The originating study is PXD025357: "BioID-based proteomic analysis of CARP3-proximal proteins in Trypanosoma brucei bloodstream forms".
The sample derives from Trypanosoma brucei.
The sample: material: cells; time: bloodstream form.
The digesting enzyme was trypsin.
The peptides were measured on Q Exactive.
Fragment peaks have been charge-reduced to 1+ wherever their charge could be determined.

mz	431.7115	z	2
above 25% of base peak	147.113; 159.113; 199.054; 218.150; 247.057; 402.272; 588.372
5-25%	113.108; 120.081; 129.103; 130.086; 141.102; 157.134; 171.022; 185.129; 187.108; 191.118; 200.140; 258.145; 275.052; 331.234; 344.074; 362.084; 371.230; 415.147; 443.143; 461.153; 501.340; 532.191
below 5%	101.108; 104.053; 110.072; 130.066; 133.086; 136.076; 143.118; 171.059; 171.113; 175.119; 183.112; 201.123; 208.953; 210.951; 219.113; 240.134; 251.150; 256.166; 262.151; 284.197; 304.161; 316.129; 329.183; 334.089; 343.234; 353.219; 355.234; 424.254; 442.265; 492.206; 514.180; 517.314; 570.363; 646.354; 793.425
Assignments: y1 147.113; y2 218.150; y3 331.234; y4 402.272; y5 501.340; y6 588.372; b2 275.052; b3 362.084; b4 461.153; b5 532.191; y1-H2O 129.103; y1-NH3 130.086; y2-H2O 200.140; y2-NH3 201.123; y6-H2O 570.363; b3-H2O 344.074; b4-H2O 443.143; b5-H2O 514.180; a2 247.057; a3 334.089; VA-CO internal 143.118; AI-CO internal 157.134; SV-CO internal 159.113; VA internal 171.113; AI internal 185.129; SV internal 187.108; SVA-H2O internal 240.134; AIA internal 256.166; SVA internal 258.145; VAI internal 284.197; VAIA internal 355.234; SVAI internal 371.230; K immonium 101.108; M immonium 104.053
Putative peptide: C(pyrocam)MSVAIAK (confidence 0.75)